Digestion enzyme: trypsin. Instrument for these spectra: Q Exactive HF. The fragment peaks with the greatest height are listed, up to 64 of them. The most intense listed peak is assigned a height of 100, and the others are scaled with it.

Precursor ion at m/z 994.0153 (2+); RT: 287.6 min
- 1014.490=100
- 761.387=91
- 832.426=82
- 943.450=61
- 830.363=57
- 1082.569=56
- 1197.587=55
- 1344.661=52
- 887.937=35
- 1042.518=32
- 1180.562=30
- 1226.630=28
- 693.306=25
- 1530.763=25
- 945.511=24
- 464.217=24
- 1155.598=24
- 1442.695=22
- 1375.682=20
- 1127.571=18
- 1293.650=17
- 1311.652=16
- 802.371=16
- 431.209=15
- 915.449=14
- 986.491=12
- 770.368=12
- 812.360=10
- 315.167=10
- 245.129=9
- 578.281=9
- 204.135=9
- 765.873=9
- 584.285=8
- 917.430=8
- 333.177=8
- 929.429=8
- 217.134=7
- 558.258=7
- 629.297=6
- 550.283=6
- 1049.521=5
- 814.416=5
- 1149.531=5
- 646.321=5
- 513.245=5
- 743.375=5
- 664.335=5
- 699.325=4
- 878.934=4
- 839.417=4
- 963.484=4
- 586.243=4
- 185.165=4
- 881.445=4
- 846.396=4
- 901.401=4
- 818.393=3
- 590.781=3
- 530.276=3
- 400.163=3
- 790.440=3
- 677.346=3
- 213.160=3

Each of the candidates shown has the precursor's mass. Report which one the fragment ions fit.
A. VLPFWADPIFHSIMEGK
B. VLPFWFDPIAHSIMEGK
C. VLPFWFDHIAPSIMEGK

Candidate C.

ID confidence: 99%
Fragment matches: 185.165 (a2); 204.135 (y2); 213.160 (b2); 217.134 (int PF-CO); 245.129 (int PF); 315.167 (y3-H2O); 333.177 (y3); 400.163 (int FDH); 431.209 (int PFW); 464.217 (y4); 513.245 (int FDHI); 558.258 (int PSIME); 578.281 (int PFWF); 586.243 (int WFDH); 590.781 (y11-NH3 2+); 646.321 (y6-H2O); 664.335 (y6); 693.306 (int PFWFD); 743.375 (y7-H2O); 761.387 (y7); 765.873 (y13 2+); 790.440 (b6); 814.416 (y8-H2O); 830.363 (int PFWFDH); 832.426 (y8); 839.417 (y14 2+); 878.934 (y15-H2O 2+); 887.937 (y15 2+); 945.511 (y9); 1042.518 (b8); 1082.569 (y10); 1155.598 (b9); 1180.562 (y11-NH3); 1197.587 (y11); 1226.630 (b10); 1344.661 (y12); 1530.763 (y13)